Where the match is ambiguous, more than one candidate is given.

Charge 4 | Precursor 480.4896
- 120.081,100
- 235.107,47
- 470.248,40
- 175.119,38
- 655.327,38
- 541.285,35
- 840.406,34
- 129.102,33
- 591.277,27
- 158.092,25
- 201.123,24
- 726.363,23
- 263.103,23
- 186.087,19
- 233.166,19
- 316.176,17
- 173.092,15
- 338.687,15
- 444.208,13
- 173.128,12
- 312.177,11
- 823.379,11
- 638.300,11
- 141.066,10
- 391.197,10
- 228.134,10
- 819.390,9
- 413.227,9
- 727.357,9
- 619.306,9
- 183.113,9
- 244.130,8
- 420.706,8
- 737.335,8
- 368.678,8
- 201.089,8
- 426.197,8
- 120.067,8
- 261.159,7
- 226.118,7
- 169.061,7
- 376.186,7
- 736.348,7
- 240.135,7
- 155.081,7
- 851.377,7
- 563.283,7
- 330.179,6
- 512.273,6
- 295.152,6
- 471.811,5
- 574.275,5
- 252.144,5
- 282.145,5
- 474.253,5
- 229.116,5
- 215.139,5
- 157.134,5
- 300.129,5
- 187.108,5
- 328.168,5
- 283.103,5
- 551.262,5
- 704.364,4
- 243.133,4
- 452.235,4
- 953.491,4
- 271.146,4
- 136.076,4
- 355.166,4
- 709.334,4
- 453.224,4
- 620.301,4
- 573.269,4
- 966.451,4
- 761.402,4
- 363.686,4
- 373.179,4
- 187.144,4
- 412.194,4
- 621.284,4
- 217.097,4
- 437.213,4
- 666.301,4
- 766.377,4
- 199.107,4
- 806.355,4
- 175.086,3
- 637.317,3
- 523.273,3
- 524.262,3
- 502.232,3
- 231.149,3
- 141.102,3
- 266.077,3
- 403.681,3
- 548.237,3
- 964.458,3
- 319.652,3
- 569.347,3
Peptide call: AEKDFIDFINANAGTHR
Estimated probability: 0.99
Other possibilities: none close
Modifications: none; Error: -2.1 ppm; Matched intensity: 69%; Backbone bonds with an ion: 14 of 16; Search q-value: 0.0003; Observed mass: 1917.929 Da
Interpreted peaks: 175.119 = y1 | 312.177 = y2 | 413.227 = y3 | 470.248 = y4 | 541.285 = y5 | 271.146 = y5++ | 655.327 = y6 | 328.168 = y6++ | 726.363 = y7 | 363.686 = y7++ | 840.406 = y8 | 420.706 = y8++ | 953.491 = y9 | 201.089 = b2 | 444.208 = b4 | 591.277 = b5 | 704.364 = b6 | 819.390 = b7 | 966.451 = b8 | 158.092 = y1-NH3 | 295.152 = y2-NH3 | 452.235 = y4-H2O | 453.224 = y4-NH3 | 523.273 = y5-H2O | 524.262 = y5-NH3 | 637.317 = y6-H2O | 638.300 = y6-NH3 | 319.652 = y6-NH3++ | 709.334 = y7-NH3 | 823.379 = y8-NH3 | 412.194 = y8-NH3++ | 426.197 = b4-H2O | 573.269 = b5-H2O | 173.092 = a2 | 563.283 = a5 | 186.087 = int. NA | 201.123 = int. ID-CO | 228.134 = int. IN | 229.116 = int. ID | 233.166 = int. FI-CO | 235.107 = int. DF-CO | 244.130 = int. KD | 261.159 = int. FI | 263.103 = int. DF | 300.129 = int. NAN | 376.186 = int. DFI | 391.197 = int. KDF | 120.081 = imm(F)

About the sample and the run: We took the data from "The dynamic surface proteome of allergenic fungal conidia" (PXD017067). Conditions of this sample: organism: Alternaria alternata; material: resting conidia. Peptides were produced with trypsin as the protease. Run on Q Exactive.